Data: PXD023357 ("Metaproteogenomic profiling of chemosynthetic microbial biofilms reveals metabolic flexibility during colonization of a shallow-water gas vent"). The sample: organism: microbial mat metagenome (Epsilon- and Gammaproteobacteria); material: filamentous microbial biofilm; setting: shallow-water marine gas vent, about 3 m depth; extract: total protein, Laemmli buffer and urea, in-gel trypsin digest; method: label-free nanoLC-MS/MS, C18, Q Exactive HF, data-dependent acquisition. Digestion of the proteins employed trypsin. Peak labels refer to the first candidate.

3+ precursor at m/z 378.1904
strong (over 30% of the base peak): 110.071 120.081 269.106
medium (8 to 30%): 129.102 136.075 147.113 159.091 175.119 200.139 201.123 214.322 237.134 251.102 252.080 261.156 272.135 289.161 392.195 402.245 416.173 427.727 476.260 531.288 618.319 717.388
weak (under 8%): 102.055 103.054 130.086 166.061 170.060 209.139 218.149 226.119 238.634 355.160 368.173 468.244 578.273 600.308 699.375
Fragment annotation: 175.119 -> y1 +R, 289.161 -> y2 +N, 402.245 -> y3 +L, 531.288 -> y4 +E, 618.319 -> y5 +S, 717.388 -> y6 +V, 427.727 -> y7^2 +H, 416.173 -> b3 +FMH, 272.135 -> y2-NH3, 600.308 -> y5-H2O, 699.375 -> y6-H2O, 209.139 -> HV-CO internal, 237.134 -> HV internal, 269.106 -> MH internal, 368.173 -> MHV internal, 102.055 -> immonium E, 110.071 -> immonium H, 120.081 -> immonium F
Possible peptides: {"FMHVSELNR": "confident, 99%"}
Calculated monoisotopic mass: 1131.5495 Da
Share of listed intensity explained: 63%
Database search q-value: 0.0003
Precursor neutral mass: 1131.549 Da
Stretches of unproven order: F1-M2